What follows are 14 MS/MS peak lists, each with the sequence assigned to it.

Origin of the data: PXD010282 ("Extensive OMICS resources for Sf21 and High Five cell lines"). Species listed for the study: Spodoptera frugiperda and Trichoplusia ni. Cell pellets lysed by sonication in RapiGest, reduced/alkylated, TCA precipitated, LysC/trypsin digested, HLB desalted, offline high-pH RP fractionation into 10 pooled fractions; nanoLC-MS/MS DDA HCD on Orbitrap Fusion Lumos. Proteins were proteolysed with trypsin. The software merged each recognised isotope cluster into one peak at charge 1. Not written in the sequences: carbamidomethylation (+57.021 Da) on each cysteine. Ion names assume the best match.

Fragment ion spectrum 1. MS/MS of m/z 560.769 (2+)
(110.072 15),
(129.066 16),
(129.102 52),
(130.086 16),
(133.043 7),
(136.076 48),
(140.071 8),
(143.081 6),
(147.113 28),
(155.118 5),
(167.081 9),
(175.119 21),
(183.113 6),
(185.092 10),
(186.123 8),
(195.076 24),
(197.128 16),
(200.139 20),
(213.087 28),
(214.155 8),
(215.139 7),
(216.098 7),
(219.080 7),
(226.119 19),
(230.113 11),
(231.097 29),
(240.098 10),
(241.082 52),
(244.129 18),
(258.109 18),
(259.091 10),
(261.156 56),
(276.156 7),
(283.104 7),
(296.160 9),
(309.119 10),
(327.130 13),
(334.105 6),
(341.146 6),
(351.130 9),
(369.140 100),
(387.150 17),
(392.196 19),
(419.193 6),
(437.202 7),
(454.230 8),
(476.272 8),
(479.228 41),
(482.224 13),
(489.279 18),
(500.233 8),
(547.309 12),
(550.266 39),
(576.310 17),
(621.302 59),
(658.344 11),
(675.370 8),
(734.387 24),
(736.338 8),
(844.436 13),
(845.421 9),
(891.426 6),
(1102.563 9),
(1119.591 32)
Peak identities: b3-H2O (369.140), y6 (621.302), y2 (261.156), b2-H2O (241.082), y1-H2O (129.102), y4 (479.228), y5 (550.266), a2 (231.097), y1 (147.113), y7 (734.387), y3 (392.196), y2-NH3 (244.129), int EQ (258.109), b3 (387.150), y1-NH3 (130.086), y8-H2O (844.436), b4-H2O (482.224), int AAS (230.113), b2 (259.091), int EQ-H2O (240.098), y8-NH3 (845.421), b4 (500.233), int SM (219.080), int AA (143.081)
Peptide: EEQLAASMNK (99%)
Modifications: none
Molecular formula: C45H77N13O18S
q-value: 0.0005

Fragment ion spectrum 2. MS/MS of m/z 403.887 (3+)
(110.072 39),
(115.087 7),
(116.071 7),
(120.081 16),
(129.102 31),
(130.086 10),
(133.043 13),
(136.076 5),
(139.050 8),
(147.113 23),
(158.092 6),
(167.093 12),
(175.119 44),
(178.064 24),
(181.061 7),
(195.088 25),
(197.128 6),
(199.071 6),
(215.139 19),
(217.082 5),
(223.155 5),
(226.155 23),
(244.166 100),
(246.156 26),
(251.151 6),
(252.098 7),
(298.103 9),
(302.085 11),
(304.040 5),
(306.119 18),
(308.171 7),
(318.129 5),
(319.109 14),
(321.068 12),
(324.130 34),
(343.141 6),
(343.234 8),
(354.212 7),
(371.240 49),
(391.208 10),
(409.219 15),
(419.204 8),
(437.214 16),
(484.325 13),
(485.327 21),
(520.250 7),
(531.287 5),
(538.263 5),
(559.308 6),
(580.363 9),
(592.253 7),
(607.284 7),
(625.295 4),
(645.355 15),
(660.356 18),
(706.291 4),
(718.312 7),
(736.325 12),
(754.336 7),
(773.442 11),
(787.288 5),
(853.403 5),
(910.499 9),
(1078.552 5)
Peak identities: y2 (244.166), immonium H (110.072), int EGH (324.130), y1-H2O (129.102), y2-H2O (226.155), y1 (147.113), a2 (215.139), int EGH-H2O (306.119), y6 (660.356), b4 (437.214), a4 (409.219), y7 (773.442), y1-NH3 (130.086), y8 (910.499), b4-H2O (419.204), y3 (343.234), int GHI (308.171), y5 (559.308), int TSE (318.129), y10-H2O (1078.552)
Peptide: LEGHITSEVPK (99%)
Modifications: none
Molecular formula: C53H88N14O18
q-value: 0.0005

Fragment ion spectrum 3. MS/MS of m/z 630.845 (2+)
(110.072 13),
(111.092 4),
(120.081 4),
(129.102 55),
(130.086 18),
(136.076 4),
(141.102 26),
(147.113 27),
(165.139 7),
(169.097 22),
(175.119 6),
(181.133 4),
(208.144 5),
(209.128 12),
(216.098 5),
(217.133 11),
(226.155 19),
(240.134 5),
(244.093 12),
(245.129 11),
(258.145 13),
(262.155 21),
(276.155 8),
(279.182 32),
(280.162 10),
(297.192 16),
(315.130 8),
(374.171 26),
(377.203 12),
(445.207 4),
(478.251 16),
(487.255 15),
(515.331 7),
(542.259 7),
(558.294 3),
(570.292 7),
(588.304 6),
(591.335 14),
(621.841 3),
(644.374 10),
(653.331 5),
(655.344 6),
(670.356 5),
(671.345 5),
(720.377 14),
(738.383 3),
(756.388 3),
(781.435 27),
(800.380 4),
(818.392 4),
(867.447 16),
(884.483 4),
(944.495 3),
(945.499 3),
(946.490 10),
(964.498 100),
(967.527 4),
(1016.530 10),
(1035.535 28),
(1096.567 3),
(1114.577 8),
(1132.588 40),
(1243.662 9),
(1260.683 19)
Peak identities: y8 (964.498), y1-H2O (129.102), y10 (1132.588), b3-H2O (279.182), y9 (1035.535), y1 (147.113), int PA-CO (141.102), int PFE (374.171), int PA (169.097), b5-H2O++ (262.155), b2 (226.155), precursor (1260.683), y1-NH3 (130.086), y7 (867.447), y4 (478.251), b3 (297.192), int PFEL (487.255), y5 (591.335), y6 (720.377), y2-H2O (258.145), y3 (377.203), b2-NH3 (209.128), int PF-CO (217.133), int PF (245.129), b3-NH3 (280.162), y8-H2O (946.490), y2 (276.155), b10 (1114.577), int PAPFE (542.259), int PFELT (588.304), int PAPFEL (655.344), b6-NH3 (653.331), b2-H2O (208.144), b6 (670.356), int APFE (445.207), b8 (884.483), b9-H2O (967.527), immonium F (120.081), b10-H2O (1096.567), precursor-H2O++ (621.841)
Peptide: KPAPFELTTEK (99%)
Modifications: none
Molecular formula: C58H93N13O18
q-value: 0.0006

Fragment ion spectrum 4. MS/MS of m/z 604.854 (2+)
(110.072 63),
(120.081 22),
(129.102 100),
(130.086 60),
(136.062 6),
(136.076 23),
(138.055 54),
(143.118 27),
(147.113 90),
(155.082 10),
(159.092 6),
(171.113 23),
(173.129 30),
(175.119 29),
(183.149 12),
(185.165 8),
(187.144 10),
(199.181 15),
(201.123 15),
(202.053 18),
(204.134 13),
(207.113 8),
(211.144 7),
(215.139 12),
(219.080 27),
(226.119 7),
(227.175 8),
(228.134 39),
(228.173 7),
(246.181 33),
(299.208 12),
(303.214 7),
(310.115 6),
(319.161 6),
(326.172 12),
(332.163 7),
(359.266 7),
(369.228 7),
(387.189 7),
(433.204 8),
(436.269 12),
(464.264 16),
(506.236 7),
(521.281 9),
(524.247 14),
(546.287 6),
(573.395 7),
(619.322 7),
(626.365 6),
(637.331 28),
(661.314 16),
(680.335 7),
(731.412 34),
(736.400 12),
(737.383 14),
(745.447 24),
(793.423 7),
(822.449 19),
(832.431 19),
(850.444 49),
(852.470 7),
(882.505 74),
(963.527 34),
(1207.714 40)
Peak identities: y1-H2O (129.102), y1 (147.113), y8 (882.505), immonium H (110.072), y1-NH3 (130.086), b9 (850.444), b3 (228.134), b10 (963.527), y2 (246.181), a2 (143.118), y7 (745.447), b2 (171.113), a9 (822.449), b9-H2O (832.431), b5 (464.264), int LL-CO (199.181), a5 (436.269), int TL (215.139), int TL-CO (187.144), b6 (521.281), int LL (227.175), y2-H2O (228.173), int GDTL (387.189), y3 (359.266), y5 (573.395), int HGD (310.115)
Peptide: GLGVHGDTLLVK (99%)
Modifications: none
Molecular formula: C54H93N15O16
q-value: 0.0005

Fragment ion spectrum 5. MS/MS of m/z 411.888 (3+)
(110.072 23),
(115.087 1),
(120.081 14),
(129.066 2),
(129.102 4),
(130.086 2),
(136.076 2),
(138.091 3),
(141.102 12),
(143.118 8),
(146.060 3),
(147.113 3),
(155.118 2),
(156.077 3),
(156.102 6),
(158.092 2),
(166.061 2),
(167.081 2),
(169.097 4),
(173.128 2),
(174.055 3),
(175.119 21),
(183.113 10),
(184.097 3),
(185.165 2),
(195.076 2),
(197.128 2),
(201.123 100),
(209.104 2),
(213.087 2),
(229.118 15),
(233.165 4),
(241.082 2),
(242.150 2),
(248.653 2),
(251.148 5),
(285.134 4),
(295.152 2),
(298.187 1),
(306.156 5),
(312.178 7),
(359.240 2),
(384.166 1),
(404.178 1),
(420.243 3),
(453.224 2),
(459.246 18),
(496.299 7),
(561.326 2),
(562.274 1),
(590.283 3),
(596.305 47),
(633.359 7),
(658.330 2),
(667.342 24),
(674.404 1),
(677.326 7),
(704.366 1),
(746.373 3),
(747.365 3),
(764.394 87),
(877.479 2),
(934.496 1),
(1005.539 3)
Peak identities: a2 (201.123), y6 (764.394), y4 (596.305), y5 (667.342), immonium H (110.072), y1 (175.119), y3 (459.246), b2 (229.118), immonium F (120.081), int PA-CO (141.102), y2 (312.178), int PAH (306.156), int PA (169.097), int HF (285.134), y9 (1005.539), y6-NH3 (747.365), int PAHFH (590.283), y2-NH3 (295.152), y7 (877.479), int LAG (242.150), int PAHF (453.224), int AG (129.066), int AH (209.104), y1-NH3 (158.092), y8 (934.496)
Peptide: DLAGLPAHFHR (99%)
Modifications: none
Molecular formula: C56H84N18O14
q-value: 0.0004

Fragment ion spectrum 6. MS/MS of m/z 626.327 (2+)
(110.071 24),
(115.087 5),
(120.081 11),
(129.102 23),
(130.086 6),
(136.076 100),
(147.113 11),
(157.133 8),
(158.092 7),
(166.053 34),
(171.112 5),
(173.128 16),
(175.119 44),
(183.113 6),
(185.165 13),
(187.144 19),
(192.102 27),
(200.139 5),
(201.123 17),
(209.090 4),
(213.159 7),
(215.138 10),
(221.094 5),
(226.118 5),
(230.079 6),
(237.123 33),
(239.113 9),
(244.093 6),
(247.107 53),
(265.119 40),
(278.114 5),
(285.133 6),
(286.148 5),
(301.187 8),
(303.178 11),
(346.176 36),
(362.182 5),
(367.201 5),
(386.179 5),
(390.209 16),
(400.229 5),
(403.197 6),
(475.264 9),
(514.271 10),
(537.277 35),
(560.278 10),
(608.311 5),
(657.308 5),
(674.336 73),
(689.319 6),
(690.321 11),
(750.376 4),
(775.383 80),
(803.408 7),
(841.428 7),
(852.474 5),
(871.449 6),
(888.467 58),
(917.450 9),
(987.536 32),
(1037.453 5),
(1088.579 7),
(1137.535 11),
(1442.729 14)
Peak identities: immonium Y (136.076), y6 (775.383), y5 (674.336), y7 (888.467), b2-H2O (247.107), y1 (175.119), b2 (265.119), b3-H2O (346.176), y4 (537.277), a2 (237.123), y8 (987.536), immonium H (110.071), int LT-CO (187.144), int TV (201.123), int TV-CO (173.128), y3 (390.209), int VL-CO (185.165), immonium F (120.081), y2 (303.178), int LT (215.138), int TH (239.113), y1-NH3 (158.092), int VL (213.159), y9 (1088.579), int TV-H2O (183.113), int HF (285.133), y2-NH3 (286.148), y5-NH3 (657.308), int THF (386.179)
Peptide: YTVLTHFSQR (99%)
Modifications: none
Molecular formula: C57H86N16O16
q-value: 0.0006

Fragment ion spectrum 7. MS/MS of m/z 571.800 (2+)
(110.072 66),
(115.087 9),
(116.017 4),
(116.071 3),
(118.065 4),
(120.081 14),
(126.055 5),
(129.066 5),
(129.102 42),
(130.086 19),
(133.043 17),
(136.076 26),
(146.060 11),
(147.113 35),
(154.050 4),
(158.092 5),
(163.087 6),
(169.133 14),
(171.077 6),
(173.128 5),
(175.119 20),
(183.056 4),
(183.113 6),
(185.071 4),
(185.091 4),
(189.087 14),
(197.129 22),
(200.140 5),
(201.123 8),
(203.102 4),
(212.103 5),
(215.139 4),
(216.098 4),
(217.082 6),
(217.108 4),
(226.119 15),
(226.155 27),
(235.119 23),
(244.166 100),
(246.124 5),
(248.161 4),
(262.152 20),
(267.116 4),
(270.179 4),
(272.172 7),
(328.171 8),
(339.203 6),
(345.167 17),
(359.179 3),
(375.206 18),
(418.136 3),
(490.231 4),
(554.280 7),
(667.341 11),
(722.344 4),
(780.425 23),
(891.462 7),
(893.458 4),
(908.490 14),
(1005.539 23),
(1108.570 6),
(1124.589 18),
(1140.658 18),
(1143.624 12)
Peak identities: immonium H (110.072), immonium Y (136.076), b2 (235.119), y8 (1005.539), y6 (780.425), y1 (175.119), y2 (262.152), b3-H2O (345.167), y7 (908.490), y5 (667.341), y7-NH3 (891.462), int PQL (339.203), y1-NH3 (158.092), b2-H2O (217.108)
Peptide: HPQLLYESR (99%)
Modifications: none
Molecular formula: C51H79N15O15
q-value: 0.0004

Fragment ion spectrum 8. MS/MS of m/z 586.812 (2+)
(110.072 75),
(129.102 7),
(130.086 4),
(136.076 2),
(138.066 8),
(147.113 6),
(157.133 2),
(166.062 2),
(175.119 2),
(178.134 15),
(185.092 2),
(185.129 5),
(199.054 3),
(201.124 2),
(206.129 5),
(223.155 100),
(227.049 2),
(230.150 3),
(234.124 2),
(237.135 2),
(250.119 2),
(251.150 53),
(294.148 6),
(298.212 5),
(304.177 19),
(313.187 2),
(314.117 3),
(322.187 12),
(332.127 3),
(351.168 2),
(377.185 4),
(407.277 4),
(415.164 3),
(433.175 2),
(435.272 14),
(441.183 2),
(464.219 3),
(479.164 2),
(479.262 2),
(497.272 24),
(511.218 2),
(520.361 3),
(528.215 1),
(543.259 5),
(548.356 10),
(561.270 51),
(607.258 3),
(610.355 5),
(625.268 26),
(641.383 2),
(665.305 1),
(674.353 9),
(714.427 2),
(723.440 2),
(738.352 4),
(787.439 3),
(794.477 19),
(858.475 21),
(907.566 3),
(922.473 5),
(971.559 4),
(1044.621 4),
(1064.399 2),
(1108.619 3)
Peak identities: a2 (223.155), immonium H (110.072), b2 (251.150), y5-CH4SO (561.270), y5 (625.268), y8-CH4SO (858.475), b3-H2O (304.177), b4 (435.272), b3 (322.187), b5 (548.356), y6-CH4SO (674.353), y1-H2O (129.102), y2 (294.148), y1 (147.113), y8 (922.473), int IAI (298.212), int IA (185.129), y3-CH4SO (377.185), y1-NH3 (130.086), a4 (407.277), y6 (738.352), y9-CH4SO (971.559), int PSM(ox) (332.127), y5-H2O (607.258), y7-CH4SO (787.439), a5 (520.361), y2-CH4SO (230.150), y4-CH4SO (464.219), int PSM(ox)-H2O (314.117), y3 (441.183), b7-H2O (714.427), int PSM(ox)M(ox) (479.164), int PS (185.092), int IA-CO (157.133), y4 (528.215)
Peptide: HIAIIPSM(ox)M(ox)K (99%)
Modifications: oxidation on M8 and oxidation on M9
Molecular formula: C51H89N13O14S2
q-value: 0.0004

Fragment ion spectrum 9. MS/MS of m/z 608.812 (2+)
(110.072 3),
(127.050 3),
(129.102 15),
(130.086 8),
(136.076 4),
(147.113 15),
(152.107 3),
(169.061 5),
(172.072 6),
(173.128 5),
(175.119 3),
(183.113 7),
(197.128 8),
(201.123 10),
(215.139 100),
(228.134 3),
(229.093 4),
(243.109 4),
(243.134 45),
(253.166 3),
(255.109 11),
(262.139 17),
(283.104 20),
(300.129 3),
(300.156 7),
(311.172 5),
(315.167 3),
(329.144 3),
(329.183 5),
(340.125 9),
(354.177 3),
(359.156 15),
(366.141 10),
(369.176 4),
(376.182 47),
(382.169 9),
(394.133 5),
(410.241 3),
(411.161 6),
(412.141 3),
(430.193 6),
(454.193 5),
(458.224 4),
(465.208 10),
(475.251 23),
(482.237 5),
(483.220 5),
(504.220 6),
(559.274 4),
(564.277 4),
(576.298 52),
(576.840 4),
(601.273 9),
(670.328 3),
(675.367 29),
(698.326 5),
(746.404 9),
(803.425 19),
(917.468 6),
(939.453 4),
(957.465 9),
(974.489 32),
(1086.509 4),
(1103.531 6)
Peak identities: a2 (215.139), y5 (576.298), y3 (376.182), b2 (243.134), y10 (974.489), y6 (675.367), y4 (475.251), y8 (803.425), y2 (262.139), y1 (147.113), y3-NH3 (359.156), y1-H2O (129.102), int VT (201.123), y7 (746.404), y10-NH3 (957.465), y1-NH3 (130.086), int VT-H2O (183.113), b3 (300.156), y11 (1103.531), int GN (172.072), int TVND (430.193), y9 (917.468), int VT-CO (173.128), b5-NH3 (454.193), y6-H2O++ (329.183), int GNG (229.093), int NGA (243.109), y11-NH3 (1086.509), y5-NH3 (559.274), y4-NH3 (458.224), int TVN (315.167), int VND (329.144), int GNGA (300.129), int GAV (228.134)
Peptide: LEGNGAVTVNDK (99%)
Modifications: none
Molecular formula: C50H85N15O20
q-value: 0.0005

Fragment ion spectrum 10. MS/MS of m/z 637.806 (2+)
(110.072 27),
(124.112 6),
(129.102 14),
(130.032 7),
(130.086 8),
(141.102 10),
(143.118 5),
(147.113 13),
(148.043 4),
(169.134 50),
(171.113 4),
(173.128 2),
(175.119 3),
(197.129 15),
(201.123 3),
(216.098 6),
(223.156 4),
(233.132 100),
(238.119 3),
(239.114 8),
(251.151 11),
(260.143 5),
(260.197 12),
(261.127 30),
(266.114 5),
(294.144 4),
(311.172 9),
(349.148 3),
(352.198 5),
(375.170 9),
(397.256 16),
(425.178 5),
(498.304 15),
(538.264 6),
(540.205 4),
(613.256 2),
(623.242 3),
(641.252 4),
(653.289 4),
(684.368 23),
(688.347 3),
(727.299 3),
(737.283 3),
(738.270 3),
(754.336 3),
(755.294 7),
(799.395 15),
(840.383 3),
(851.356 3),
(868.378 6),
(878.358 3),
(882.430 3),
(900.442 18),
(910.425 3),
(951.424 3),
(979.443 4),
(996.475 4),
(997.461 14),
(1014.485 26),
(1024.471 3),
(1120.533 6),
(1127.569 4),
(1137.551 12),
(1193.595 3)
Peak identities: a2 (233.132), b2 (261.127), immonium H (110.072), y9 (1014.485), y6 (684.368), y8 (900.442), y3 (397.256), y4 (498.304), b2-CH4SO (197.129), y7 (799.395), y9-NH3 (997.461), y1-H2O (129.102), y1 (147.113), y2 (260.197), int HL (251.151), b3-CH4SO (311.172), b3 (375.170), y1-NH3 (130.086), int TH (239.114), int NT (216.098), int THL (352.198), int GETH (425.178), y9-H2O (996.475), y10 (1127.569), int HL-CO (223.156), y8-H2O (882.430), b9-CH4SO (951.424), b8 (878.358)
Peptide: M(ox)LNTDGETHLK (99%)
Modifications: oxidation on M1
Molecular formula: C52H87N15O20S
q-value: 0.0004

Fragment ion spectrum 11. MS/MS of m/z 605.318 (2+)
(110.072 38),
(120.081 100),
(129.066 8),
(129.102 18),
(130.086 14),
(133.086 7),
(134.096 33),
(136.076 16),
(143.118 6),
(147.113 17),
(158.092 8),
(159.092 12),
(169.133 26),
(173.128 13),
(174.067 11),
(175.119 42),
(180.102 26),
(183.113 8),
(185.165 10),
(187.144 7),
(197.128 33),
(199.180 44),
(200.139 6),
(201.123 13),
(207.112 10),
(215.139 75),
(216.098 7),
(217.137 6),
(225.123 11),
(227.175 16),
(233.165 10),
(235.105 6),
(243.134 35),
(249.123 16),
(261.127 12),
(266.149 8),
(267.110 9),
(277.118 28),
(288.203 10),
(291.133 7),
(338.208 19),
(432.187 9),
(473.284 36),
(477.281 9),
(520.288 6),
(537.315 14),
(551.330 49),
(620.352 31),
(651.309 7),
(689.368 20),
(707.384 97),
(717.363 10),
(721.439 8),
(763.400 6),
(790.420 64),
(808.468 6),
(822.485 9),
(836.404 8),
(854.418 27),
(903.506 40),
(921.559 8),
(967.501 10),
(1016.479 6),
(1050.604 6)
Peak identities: immonium F (120.081), y6 (707.384), a2 (215.139), y7-CH4SO (790.420), int LL-CO (199.180), y1 (175.119), y8-CH4SO (903.506), y4 (473.284), b2 (243.134), y5 (620.352), y7 (854.418), y6-H2O (689.368), b3-H2O (338.208), int LL (227.175), int LM(ox) (261.127), b2-H2O (225.123), y2 (288.203), y8 (967.501), y7-H2O (836.404), y1-NH3 (158.092)
Peptide: ELLM(ox)SFGQLR (99%)
Modifications: oxidation on M4
Molecular formula: C53H88N14O16S
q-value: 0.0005

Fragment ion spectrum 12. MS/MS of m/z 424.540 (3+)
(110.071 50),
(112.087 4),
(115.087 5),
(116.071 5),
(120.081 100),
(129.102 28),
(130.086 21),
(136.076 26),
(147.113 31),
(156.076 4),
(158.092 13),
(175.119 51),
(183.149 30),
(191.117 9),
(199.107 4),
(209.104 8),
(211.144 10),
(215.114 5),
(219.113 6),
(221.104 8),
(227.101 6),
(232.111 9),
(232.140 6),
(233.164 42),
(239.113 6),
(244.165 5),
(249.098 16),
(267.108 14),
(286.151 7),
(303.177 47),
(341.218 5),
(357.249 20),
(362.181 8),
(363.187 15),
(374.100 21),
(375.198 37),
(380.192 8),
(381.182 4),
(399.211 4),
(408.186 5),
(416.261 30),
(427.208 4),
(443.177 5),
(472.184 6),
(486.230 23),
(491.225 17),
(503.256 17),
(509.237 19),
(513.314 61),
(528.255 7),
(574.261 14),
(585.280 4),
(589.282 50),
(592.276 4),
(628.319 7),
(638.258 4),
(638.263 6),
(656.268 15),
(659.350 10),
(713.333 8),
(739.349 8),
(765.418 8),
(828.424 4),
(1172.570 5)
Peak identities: y1 (175.119), immonium H (110.071), y3 (375.198), y4-NH3 (486.230), b4 (509.237), y4 (503.256), b4-H2O (491.225), b2-H2O (249.098), b5 (656.268), b2 (267.108), y1-NH3 (158.092), b3 (380.192), b3-H2O (362.181), y2-H2O (286.151), a2 (239.113), b5-H2O (638.263), b5-CH4SO (592.276), immonium R-NH3 (112.087), y7-CH4SO (828.424)
Peptide: EHLEM(ox)LQAER (99%)
Modifications: oxidation on M5
Molecular formula: C52H86N16O19S
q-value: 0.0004

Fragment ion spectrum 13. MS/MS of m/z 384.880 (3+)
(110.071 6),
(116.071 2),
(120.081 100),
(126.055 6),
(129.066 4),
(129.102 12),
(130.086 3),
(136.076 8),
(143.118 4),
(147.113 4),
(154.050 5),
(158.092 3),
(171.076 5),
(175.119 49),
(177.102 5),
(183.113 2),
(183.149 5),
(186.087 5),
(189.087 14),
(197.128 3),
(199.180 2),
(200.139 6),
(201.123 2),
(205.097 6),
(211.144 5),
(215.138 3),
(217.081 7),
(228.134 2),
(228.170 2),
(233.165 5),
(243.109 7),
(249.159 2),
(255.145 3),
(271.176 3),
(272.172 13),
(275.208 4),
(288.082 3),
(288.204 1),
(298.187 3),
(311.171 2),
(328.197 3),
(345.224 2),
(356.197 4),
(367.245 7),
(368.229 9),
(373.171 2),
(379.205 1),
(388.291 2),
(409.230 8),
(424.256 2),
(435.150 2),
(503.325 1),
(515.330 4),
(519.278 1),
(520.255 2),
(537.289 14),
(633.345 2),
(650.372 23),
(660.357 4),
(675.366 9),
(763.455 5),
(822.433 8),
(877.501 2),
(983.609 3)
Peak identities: immonium F (120.081), y1 (175.119), y5 (650.372), y4 (537.289), y2 (272.172), y3 (409.230), int GAN (243.109), b2 (205.097), int NI-CO (200.139), immonium H (110.071), y6 (763.455), a2 (177.102), int AN (186.087), int GA (129.066), y1-NH3 (158.092), y2-NH3 (255.145), y7 (877.501), int NI (228.134), y5-NH3 (633.345), precursor-NH3+++ (379.205), y4-H2O (519.278)
Peptide: FGANILQHPR (99%)
Modifications: none
Molecular formula: C52H81N17O13
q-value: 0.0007

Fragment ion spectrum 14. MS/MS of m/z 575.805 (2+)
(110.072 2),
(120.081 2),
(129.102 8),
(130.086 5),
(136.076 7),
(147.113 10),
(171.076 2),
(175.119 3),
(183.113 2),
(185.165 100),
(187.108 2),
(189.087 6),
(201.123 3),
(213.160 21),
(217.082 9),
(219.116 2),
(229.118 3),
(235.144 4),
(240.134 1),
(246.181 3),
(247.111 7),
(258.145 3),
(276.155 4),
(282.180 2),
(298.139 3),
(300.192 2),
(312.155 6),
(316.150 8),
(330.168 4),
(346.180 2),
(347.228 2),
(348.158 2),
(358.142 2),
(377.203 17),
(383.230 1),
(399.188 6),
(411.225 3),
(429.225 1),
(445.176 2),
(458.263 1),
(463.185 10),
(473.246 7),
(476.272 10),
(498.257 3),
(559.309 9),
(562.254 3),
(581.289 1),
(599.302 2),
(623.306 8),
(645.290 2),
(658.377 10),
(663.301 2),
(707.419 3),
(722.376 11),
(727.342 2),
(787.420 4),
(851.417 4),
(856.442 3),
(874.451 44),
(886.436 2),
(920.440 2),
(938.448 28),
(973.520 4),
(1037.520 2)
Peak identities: a2 (185.165), y8-CH4SO (874.451), y8 (938.448), b2 (213.160), y3 (377.203), y6 (722.376), int SEVM(ox) (463.185), y1 (147.113), y6-CH4SO (658.377), y4 (476.272), int SE (217.082), y5-CH4SO (559.309), int VSE (316.150), y5 (623.306), y1-H2O (129.102), int VM(ox) (247.111), y5++ (312.155), int SE-CO (189.087), y1-NH3 (130.086), int VTE (330.168), y7-CH4SO (787.420), y9-CH4SO (973.520), y7 (851.417), y2 (276.155), int VT (201.123), y2-H2O (258.145), b4-H2O (411.225), int EV (229.118), int VSE-H2O (298.139), y9 (1037.520), int VT-H2O (183.113), y8-H2O (920.440), int VM(ox)-CO (219.116), int VM(ox)V (346.180), int VS (187.108), b3 (300.192), int M(ox)VT (348.158), b3-H2O (282.180), y4-H2O (458.263)
Peptide: LVSEVM(ox)VTEK (99%)
Modifications: oxidation on M6
Molecular formula: C49H87N11O18S
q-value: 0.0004